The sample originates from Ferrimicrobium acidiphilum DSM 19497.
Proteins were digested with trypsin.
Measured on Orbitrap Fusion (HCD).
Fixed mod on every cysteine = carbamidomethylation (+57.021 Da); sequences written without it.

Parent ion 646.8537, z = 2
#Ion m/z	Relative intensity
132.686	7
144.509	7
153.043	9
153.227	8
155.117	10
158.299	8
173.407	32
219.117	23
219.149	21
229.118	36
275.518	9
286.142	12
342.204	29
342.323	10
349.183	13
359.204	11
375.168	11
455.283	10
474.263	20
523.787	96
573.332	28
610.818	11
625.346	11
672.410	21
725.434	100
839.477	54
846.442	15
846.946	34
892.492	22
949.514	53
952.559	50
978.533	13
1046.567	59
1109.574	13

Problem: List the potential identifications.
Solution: FVPGGYVVALDR
Match confidence: very high

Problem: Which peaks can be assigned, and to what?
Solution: 573.33 is y5, 672.41 is y6, 892.49 is y8, 949.51 is y9, 1046.57 is y10, 523.79 is y10(2+), 219.15 is a2, 375.17 is PGGY internal